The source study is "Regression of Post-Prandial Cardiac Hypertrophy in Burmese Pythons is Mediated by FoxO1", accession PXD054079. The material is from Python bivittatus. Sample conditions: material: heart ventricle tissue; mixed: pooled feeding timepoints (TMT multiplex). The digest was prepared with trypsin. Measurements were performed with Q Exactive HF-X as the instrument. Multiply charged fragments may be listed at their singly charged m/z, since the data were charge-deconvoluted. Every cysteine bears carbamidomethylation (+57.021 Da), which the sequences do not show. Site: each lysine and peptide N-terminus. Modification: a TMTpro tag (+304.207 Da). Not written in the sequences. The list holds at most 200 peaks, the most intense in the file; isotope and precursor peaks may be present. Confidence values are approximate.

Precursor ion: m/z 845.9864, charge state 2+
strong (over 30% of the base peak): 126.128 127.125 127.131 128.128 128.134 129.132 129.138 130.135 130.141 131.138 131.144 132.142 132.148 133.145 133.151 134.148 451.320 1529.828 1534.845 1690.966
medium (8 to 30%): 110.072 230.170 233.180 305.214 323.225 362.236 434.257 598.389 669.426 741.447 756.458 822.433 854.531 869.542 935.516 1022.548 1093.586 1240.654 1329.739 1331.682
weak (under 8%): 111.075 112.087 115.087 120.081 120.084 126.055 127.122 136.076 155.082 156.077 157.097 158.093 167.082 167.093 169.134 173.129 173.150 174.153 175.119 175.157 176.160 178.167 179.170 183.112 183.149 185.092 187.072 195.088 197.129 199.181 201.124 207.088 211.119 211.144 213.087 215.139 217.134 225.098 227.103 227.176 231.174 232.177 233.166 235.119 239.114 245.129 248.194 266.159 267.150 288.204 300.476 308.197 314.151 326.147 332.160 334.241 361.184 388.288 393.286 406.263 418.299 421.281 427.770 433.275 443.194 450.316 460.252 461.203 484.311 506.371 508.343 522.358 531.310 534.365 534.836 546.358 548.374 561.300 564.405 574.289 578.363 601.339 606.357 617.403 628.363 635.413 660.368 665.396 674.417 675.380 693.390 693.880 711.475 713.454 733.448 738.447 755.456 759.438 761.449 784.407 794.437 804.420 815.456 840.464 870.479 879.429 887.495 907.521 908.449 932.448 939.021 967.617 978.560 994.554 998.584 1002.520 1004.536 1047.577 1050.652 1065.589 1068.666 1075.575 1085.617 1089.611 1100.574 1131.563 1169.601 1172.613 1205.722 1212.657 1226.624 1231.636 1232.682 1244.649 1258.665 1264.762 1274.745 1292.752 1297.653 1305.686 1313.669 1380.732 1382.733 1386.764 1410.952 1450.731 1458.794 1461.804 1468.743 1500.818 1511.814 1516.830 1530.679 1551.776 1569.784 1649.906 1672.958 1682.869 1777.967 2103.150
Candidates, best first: {"GPFSEISAFK": 0.99}
Mods: only the fixed ones
Elemental formula: C67[13C]14H125N13[15N]4O21
Share of listed intensity explained: 75%
Protein: Host cell factor 1 (HCFC1, A0A9F2KUU1)
Species: Python bivittatus
Observed mass: 1689.958 Da
Marked peaks:
m/z 451.320: y1
m/z 598.389: y2
m/z 669.426: y3
m/z 756.458: y4
m/z 869.542: y5
m/z 998.584: y6
m/z 1085.617: y7
m/z 1232.682: y8
m/z 1329.739: y9
m/z 362.236: b1
m/z 606.357: b3
m/z 693.390: b4
m/z 822.433: b5
m/z 935.516: b6
m/z 1022.548: b7
m/z 1093.586: b8
m/z 1240.654: b9
m/z 738.447: y4-H2O
m/z 675.380: b4-H2O
m/z 804.420: b5-H2O
m/z 1004.536: b7-H2O
m/z 1075.575: b8-H2O
m/z 334.241: a1
m/z 578.363: a3
m/z 665.396: a4
m/z 794.437: a5
m/z 907.521: a6
m/z 994.554: a7
m/z 1065.589: a8
m/z 1212.657: a9
m/z 1690.966: precursor
m/z 314.151: int. PFS-H2O
m/z 332.160: int. PFS
m/z 461.203: int. PFSE
m/z 574.289: int. PFSEI
m/z 120.081: imm F
m/z 305.214: whole tag
m/z 126.128: tag reporter
m/z 127.122: tag reporter
m/z 127.125: tag reporter
m/z 127.131: tag reporter
m/z 128.128: tag reporter
m/z 128.134: tag reporter
m/z 129.132: tag reporter
m/z 129.138: tag reporter
m/z 130.135: tag reporter
m/z 130.141: tag reporter
m/z 131.138: tag reporter
m/z 131.144: tag reporter
m/z 132.142: tag reporter
m/z 132.148: tag reporter
m/z 133.145: tag reporter
m/z 133.151: tag reporter
m/z 134.148: tag reporter